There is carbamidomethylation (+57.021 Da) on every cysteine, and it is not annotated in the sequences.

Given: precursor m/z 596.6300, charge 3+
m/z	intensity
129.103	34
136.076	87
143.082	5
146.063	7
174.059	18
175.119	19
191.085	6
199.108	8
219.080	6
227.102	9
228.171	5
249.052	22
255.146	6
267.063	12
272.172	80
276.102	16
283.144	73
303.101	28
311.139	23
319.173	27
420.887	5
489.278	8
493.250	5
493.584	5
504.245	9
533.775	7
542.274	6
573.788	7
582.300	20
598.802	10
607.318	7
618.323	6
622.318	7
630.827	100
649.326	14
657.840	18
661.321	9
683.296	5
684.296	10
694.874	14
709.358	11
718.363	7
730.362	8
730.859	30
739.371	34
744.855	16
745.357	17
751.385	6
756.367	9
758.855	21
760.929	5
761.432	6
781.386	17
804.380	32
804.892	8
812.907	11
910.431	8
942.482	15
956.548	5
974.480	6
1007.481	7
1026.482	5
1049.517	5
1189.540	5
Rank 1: YFYTAMSRPGRGEPR, 90%
Elemental formula: C79H118N24O22S
Precursor error: +6.1 ppm
Explained intensity: 46%
Backbone bonds with an ion: 6 of 14
Order not fixed by the main ion series: A5-E13
Peak assignments: Imm-Y at 136.076, y1 at 175.119, internal MS-CO at 191.085, internal EP-CO at 199.108, internal MS at 219.080, internal EP at 227.102, y2-NH3 at 255.146, y2 at 272.172, a2 at 283.144, b2 at 311.139, y13^3 at 493.250, y13^3+i at 493.584, y14^3 at 542.274, y11-NH3^2 at 598.802, y11^2 at 607.318, y12-NH3^2 at 649.326, y12^2 at 657.840, y13-H2O^2 at 730.362, y13-NH3^2 at 730.859, y13^2 at 739.371, y7-NH3 at 751.385, b13^2 at 758.855, y14^2 at 812.907

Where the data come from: Organism(s): Homo sapiens. Conditions of this sample: material: colon mucosa biopsy (sigmoid); clinical group: ulcerative colitis (non-inflamed tissue); method: nanoLC C18, Q Exactive Plus, positive DDA, label-free. Fragmented by HCD.